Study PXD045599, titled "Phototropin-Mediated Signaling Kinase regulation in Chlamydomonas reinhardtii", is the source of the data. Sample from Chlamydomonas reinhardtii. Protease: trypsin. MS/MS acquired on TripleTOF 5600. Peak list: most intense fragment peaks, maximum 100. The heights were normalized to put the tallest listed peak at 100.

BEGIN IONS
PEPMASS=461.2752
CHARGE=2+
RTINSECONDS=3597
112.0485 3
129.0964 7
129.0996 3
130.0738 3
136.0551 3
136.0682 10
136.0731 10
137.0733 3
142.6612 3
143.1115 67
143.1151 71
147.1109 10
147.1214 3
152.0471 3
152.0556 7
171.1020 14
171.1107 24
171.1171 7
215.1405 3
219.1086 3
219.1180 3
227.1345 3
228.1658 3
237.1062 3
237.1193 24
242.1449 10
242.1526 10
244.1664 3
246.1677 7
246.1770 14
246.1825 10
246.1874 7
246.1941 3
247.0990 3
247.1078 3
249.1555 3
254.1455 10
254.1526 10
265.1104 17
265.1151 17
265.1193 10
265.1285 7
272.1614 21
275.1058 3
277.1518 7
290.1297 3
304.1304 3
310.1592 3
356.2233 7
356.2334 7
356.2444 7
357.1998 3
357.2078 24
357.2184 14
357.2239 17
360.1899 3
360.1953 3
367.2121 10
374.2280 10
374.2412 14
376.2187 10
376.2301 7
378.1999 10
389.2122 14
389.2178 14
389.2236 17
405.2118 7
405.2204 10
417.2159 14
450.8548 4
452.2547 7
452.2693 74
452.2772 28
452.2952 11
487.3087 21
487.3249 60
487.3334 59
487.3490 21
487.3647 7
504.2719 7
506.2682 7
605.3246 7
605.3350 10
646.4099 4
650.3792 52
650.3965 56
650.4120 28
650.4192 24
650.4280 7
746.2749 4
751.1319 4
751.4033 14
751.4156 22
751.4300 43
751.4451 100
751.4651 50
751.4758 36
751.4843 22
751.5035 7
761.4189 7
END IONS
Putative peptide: GLTYLQVK (very high)
Chemical formula: C43H72N10O12
Theoretical neutral mass: 920.5331 Da
Intensity explained: 31%
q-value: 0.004
Neutral mass: 920.536 Da
Termini: one end was not made by the enzyme
Ions assigned: y1+ 147.1109; y2+ 246.1825; y3+ 374.2412; y4+ 487.3249; y4++ 244.1664; y5+ 650.3792; y6+ 751.4300; y6++ 376.2187; b2+ 171.1107; b3+ 272.1614; y3-NH3+ 357.2184; y6-H2O++ 367.2121; b3-H2O+ 254.1526; b4-H2O+ 417.2159; a2+ 143.1151; precursor-H2O++ 452.2693; LTY-H2O internal 360.1899; LTY internal 378.1999; YLQ internal 405.2118; imm(Y) 136.0731